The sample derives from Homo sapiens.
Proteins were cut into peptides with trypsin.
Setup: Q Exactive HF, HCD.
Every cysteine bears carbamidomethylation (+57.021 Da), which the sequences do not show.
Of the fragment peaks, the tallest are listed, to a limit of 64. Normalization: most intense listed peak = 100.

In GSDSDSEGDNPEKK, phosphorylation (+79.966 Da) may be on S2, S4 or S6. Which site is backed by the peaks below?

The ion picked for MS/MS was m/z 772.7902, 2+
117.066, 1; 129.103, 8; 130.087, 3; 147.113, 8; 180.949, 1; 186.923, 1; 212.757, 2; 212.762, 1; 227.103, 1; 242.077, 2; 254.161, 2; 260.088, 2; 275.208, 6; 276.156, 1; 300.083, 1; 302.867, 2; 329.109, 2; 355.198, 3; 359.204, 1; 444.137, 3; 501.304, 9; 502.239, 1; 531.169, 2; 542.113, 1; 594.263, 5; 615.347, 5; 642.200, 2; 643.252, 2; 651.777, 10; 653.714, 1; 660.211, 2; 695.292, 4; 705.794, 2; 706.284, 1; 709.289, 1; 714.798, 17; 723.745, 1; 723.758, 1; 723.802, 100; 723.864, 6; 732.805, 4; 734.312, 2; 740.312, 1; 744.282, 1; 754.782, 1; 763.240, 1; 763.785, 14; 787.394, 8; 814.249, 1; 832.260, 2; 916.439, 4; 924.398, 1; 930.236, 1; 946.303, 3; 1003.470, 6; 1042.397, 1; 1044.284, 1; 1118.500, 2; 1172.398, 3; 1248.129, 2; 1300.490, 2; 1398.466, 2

The site is S4, and the peptide is written GSDS[Phospho]DSEGDNPEKK. Checked against b3 at 260.088 and y11 2+ at 643.252: S4 fits, no fit for S2. ion(s): y9 2+ at 502.239, y9 at 1003.470 and y10 at 1118.500 | fits: S4 | does not fit: S6.

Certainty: 99%
Fragment assignments: 147.11 is y1; 275.21 is y2; 501.30 is y4; 615.35 is y5; 787.39 is y7; 916.44 is y8; 1003.47 is y9; 502.24 is y9 2+; 1118.50 is y10; 643.25 is y11 2+; 744.28 is y13 2+; 260.09 is b3; 542.11 is b5; 930.24 is b9; 1044.28 is b10; 1398.47 is b13; 129.10 is y1-H2O; 130.09 is y1-NH3; 594.26 is y11-H3PO4 2+; 651.78 is y12-H3PO4 2+; 695.29 is y13-H3PO4 2+; 242.08 is b3-H2O; 329.11 is b4-H3PO4; 444.14 is b5-H3PO4; 531.17 is b6-H3PO4; 660.21 is b7-H3PO4; 832.26 is b9-H3PO4; 946.30 is b10-H3PO4; 1172.40 is b12-H3PO4; 1300.49 is b13-H3PO4; 117.07 is a2; 723.80 is parent-H3PO4 2+; 763.79 is parent-H2O 2+; 227.10 is int(PE); 355.20 is int(PEK)